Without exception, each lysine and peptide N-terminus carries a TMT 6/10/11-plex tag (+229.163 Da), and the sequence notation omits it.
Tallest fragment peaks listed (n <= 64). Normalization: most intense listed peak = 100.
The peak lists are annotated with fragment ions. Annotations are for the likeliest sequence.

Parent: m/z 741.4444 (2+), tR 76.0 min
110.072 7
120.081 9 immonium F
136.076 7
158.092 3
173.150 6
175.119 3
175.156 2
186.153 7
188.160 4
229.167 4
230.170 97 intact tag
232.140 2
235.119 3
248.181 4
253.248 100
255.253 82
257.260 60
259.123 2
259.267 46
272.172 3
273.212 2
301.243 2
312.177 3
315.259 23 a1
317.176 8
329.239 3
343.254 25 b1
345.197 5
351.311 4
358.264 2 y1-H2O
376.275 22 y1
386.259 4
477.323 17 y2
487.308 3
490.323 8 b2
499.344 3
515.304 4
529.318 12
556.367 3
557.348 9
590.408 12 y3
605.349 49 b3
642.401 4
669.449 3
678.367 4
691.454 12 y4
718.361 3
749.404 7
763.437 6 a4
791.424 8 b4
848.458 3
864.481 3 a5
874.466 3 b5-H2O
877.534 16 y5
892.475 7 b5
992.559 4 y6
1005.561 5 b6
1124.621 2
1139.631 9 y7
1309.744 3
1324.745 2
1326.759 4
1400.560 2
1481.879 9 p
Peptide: IFDWTLTK, almost certain, 99%
Modified residues: only the fixed ones; Bond coverage: 7 of 7; Measured neutral mass: 1480.874 Da; Order not fixed by the main ion series: none

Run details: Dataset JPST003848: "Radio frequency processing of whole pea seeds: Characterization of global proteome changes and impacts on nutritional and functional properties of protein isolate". The biological source of the sample is Lathyrus oleraceus subsp. oleraceus. Sample conditions: material: seed protein isolate. Protease for the digest: trypsin. Instrument = Q Exactive.